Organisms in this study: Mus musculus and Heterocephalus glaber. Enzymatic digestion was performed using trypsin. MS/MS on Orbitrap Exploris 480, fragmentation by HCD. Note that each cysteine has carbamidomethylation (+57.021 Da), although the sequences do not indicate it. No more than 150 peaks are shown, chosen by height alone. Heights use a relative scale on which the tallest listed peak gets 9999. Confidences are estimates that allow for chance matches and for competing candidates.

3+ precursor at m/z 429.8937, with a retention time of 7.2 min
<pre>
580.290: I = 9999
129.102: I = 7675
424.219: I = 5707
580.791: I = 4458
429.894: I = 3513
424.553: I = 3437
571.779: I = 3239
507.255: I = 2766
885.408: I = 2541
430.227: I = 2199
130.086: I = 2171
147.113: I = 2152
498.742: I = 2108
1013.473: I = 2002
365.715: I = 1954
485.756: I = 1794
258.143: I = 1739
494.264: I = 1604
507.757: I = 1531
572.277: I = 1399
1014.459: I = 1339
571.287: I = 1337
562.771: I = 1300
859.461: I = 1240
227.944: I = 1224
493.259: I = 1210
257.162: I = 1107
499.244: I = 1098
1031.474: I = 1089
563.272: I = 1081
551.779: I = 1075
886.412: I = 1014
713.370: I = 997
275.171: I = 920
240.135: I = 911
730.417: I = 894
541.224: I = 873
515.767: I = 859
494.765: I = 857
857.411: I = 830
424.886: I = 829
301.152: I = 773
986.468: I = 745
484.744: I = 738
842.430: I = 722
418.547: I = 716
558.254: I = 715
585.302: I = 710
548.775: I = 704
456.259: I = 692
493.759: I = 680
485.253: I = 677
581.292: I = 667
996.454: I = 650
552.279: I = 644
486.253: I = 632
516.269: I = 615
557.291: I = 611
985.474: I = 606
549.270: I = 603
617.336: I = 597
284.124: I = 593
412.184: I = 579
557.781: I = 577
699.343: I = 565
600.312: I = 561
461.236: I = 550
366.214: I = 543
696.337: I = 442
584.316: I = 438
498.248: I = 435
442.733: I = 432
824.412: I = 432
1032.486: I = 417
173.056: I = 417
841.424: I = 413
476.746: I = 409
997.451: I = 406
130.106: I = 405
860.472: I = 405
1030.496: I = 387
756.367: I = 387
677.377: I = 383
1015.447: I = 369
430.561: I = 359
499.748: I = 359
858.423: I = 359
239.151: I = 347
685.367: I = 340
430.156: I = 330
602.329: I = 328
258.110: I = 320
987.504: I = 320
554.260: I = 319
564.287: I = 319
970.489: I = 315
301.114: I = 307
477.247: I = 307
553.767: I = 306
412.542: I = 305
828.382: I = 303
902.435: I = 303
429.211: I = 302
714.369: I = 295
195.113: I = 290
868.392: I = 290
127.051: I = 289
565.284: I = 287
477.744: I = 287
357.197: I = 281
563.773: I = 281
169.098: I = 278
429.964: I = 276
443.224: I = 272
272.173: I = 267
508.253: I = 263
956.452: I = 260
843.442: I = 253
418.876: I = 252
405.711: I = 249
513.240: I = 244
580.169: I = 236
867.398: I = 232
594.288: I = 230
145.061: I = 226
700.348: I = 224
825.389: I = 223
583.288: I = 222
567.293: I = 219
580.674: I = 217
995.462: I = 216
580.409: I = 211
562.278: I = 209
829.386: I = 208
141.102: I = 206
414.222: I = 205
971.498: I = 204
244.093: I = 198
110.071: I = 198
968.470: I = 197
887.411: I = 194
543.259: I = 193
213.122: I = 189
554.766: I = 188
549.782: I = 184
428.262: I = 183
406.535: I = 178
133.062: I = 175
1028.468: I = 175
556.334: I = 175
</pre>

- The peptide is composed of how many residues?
  Residue count: 11.

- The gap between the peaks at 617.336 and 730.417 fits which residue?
  Between the peaks lies a gap of 113.081, matching leucine or isoleucine (L/I), for which the residue mass is 113.084.

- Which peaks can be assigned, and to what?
  y1-H2O 129.10, y1-NH3 130.09, y1-H2O isotope 130.11, internal-GD-CO 145.06, y1 147.11, b2-NH3 169.10, internal-GD 173.06, internal-DQ 244.09, y2-H2O 257.16, internal-QE 258.11, y2-NH3 258.14, y2 275.17, b3-NH3 284.12, internal-GDQ 301.11, b3 301.15, y6-NH3++ 357.20, y6++ 365.72, y6++ isotope 366.21, b7-NH3++ 405.71, b4-NH3 412.18, b7++ 414.22, parent-NH3+++ 424.22, parent-NH3+++ isotope 424.55, parent-NH3+++ 2nd isotope 424.89, parent+++ 429.89, internal-GDQE 430.16, parent+++ isotope 430.23, parent+++ 2nd isotope 430.56, b8++ 442.73, y4-H2O 443.22, internal-ELRG 456.26, y4 461.24, y8-H2O++ 485.25, y8-NH3++ 485.76, y8-NH3++ isotope 486.25, y8++ 494.26, y8++ isotope 494.77, b9-H2O++ 498.25, b9-NH3++ 498.74, b9-NH3++ isotope 499.24, b9-NH3++ 2nd isotope 499.75, b9++ 507.26, b9++ isotope 507.76, b5-NH3 541.22, y9-NH3++ 543.26, y9++ 551.78, y9++ isotope 552.28, b5 558.25, b10-H2O++ 562.28, b10-NH3++ 562.77, b10-NH3++ isotope 563.27, b10-NH3++ 2nd isotope 563.77, b10++ 571.29, y10-NH3++ 571.78, y10-NH3++ isotope 572.28, y10++ 580.29, y10++ isotope 580.79, y10++ 2nd isotope 581.29, y5-NH3 600.31, y5 617.34, y6 730.42, y7-NH3 842.43, y7 859.46, y7 isotope 860.47, y8-NH3 970.49, y8-NH3 isotope 971.50

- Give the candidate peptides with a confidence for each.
  - KGDQELRGEQK (near certain)

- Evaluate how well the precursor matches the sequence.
  Compared with the calculated m/z (429.8932), the error amounts to +1.1 ppm.

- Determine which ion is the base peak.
  That's y10++ at m/z 580.290, in other words the last 10 residues (GDQELRGEQK), charge 2+.